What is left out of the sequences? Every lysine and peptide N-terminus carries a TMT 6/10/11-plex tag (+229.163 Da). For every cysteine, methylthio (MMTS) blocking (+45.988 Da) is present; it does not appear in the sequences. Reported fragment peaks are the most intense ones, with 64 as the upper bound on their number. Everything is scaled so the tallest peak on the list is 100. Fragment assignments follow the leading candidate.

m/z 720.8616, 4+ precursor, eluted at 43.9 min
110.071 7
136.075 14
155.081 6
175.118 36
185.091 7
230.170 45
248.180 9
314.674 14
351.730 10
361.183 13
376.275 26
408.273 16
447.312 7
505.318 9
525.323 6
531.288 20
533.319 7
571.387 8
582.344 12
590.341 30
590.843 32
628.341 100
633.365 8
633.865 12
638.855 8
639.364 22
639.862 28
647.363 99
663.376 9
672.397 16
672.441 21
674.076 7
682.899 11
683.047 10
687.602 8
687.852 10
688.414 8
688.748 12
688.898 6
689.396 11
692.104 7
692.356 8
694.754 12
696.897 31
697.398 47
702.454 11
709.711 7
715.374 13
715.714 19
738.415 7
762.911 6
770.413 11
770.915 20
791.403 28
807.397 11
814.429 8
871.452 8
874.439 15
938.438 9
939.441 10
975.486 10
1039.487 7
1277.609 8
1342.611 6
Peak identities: Y immonium (136.075), y1 (175.118), cleaved tag (230.170), y6^2 (314.674), b2^2 (351.730), y3 (361.183), b3^2 (408.273), b5^2 (525.323), y5 (531.288), b6^2 (582.344), y6 (628.341), b7^2 (639.364), b7^2 13C (639.862), b8^2 (688.898), b2 (702.454), b9^2 (770.413), b9^2 13C (770.915), y7 (791.403), y8-CH4SO (874.439), y8 (938.438), y8 13C (939.441), y9-CH4SO (975.486), y9 (1039.487), y13-CH4SO (1277.609)
Leading candidate: KDLYANNVM[+31.9898]SGGTTM[+15.9949]YPGIADR - 90%
Modifications: dioxidation on M9 and oxidation on M15 | Formula: C117[13C]8H200N30[15N]2O41S2 | Theoretical neutral mass: 2879.4199 Da | Precursor error: -0.9 ppm | Cleavages seen: 14 of 21 | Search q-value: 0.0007 | Organism: Mus musculus | Order not shown by the fragments: K1-D2, Y4-A5, S10-T13, G18-I19, A20-D21

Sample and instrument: The analysed material came from Mus musculus. The sample: strain: C57BL/6J; material: quadriceps muscle; extract: TiO2 phosphopeptide enrichment (acetyl-lysine flow-through); sex: female; mixed groups: young, aged, aged + Corylin, pooled reference. Protease used: trypsin. Instrument of acquisition: Orbitrap Fusion Lumos.